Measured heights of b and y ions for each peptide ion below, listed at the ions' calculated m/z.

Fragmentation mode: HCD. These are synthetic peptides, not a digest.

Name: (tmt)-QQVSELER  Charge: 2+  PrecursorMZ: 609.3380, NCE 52
m=175.119 i=100.0 [y1]
m=486.287 i=62.0 [b2]
m=358.229 i=60.0 [b1]
m=585.356 i=19.0 [b3]
m=672.388 i=16.0 [b4]
m=417.246 i=14.0 [y3]
m=304.162 i=8.0 [y2]
m=801.430 i=8.0 [b5]
m=633.320 i=5.0 [y5]
m=546.288 i=4.0 [y4]
m=732.389 i=2.0 [y6]
m=860.447 i=2.0 [y7]

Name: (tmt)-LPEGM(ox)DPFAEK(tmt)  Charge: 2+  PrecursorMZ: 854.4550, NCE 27
m=820.477 i=100.0 [y5]
m=343.254 i=91.0 [b1]
m=683.332 i=47.0 [y10++]
m=888.433 i=47.0 [b6]
m=1365.656 i=32.0 [y10]
m=376.276 i=18.0 [y1]
m=569.350 i=12.0 [b3]
m=505.318 i=6.0 [y2]
m=1139.560 i=6.0 [y8]
m=576.355 i=5.0 [y3]
m=935.504 i=5.0 [y6]
m=1332.634 i=4.0 [b10]
m=626.371 i=2.0 [b4]
m=773.406 i=2.0 [b5]
m=1132.555 i=2.0 [b8]
m=1203.592 i=2.0 [b9]
m=440.307 i=1.0 [b2]

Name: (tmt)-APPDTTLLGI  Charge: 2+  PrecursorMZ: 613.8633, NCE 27
m=925.519 i=100.0 [b7]
m=812.435 i=92.1 [b6]
m=926.519 i=39.2 [y9]
m=302.207 i=35.3 [y3]
m=189.123 i=17.7 [y2]
m=610.340 i=13.7 [b4]
m=711.387 i=13.7 [b5]
m=1038.603 i=11.8 [b8]
m=132.102 i=7.8 [y1]
m=1095.625 i=7.8 [b9]
m=301.207 i=3.9 [b1]
m=415.292 i=3.9 [y4]

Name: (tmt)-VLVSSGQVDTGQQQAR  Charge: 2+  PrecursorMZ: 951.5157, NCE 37
m=329.239 i=100.0 [b1]
m=442.323 i=89.0 [b2]
m=788.401 i=77.0 [y7]
m=541.391 i=43.0 [b3]
m=175.119 i=25.0 [y1]
m=628.423 i=19.0 [b4]
m=900.535 i=15.0 [b7]
m=1361.640 i=15.0 [y13]
m=1114.631 i=11.0 [b9]
m=903.428 i=10.0 [y8]
m=687.353 i=8.0 [y6]
m=246.156 i=7.0 [y2]
m=715.455 i=7.0 [b5]
m=1274.608 i=7.0 [y12]
m=1460.709 i=7.0 [y14]
m=374.215 i=6.0 [y3]
m=1187.576 i=6.0 [y11]
m=772.477 i=5.0 [b6]
m=999.604 i=5.0 [b8]
m=1573.793 i=5.0 [y15]
m=502.273 i=4.0 [y4]
m=1002.496 i=4.0 [y9]
m=630.332 i=3.0 [y5]
m=1130.555 i=2.0 [y10]
m=1215.678 i=2.0 [b10]
m=1272.700 i=1.0 [b11]